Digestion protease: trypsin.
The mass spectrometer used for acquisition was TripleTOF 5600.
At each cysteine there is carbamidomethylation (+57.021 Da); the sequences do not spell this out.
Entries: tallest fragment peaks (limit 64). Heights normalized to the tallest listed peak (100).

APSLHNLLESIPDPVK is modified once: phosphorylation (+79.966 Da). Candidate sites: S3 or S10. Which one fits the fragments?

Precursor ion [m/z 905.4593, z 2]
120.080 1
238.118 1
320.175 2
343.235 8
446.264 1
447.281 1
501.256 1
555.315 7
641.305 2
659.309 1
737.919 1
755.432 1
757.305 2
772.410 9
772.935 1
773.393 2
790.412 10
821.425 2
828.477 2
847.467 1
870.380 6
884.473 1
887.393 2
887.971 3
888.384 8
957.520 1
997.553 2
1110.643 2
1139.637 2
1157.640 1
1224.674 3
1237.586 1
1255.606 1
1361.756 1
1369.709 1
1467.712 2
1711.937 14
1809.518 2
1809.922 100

y9 at 997.553, y10 at 1110.643 and y11 at 1224.674 can be matched with the modification on S3, but not with it on S10. The modification is located at S3, i.e. APS[+79.9663]LHNLLESIPDPVK.

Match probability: 0.99
Annotated peaks:
238.118  b3-H3PO4
343.235  y3
555.315  y5
737.919  y13 2+
755.432  y7
821.425  y14 2+
828.477  b8-H3PO4
884.473  y8
957.520  b9-H3PO4
997.553  y9
1110.643  y10
1157.640  b11-H3PO4
1224.674  y11
1237.586  b11-H2O
1255.606  b11
1361.756  y12
1369.709  b13-H3PO4
1467.712  b13
1809.922  prec